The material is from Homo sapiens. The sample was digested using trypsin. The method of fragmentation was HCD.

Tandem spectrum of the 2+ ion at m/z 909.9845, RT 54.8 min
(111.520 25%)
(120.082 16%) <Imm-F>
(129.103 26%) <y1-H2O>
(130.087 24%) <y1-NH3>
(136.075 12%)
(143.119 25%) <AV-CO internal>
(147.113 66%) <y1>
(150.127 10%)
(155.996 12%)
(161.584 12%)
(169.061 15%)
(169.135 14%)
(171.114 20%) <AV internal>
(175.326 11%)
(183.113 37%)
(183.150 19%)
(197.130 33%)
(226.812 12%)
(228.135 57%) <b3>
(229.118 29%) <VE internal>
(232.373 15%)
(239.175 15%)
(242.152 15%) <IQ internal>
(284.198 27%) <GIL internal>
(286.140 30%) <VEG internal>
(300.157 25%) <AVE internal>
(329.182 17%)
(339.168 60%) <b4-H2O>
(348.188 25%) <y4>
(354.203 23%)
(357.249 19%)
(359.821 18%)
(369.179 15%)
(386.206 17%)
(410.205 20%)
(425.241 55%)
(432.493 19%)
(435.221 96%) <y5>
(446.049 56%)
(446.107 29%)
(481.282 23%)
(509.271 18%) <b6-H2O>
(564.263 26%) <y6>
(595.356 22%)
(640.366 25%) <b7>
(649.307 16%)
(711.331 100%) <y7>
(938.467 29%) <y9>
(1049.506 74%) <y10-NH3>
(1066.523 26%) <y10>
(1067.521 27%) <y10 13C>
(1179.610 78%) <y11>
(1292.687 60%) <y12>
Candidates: {"GAVEGILIQQVFESGGSK": "confident"}
Elemental formula: C80H131N21O27; Calculated mass: 1817.9523 Da; Matched intensity: 63%; Backbone bonds with an ion: 10 of 17; From protein: Autoimmune regulator (AIRE, O43918); Position in protein: 204-221; Taxon: Homo sapiens; Order taken from the database: G1-V3, E4-I6, Q10-V11, G15-S17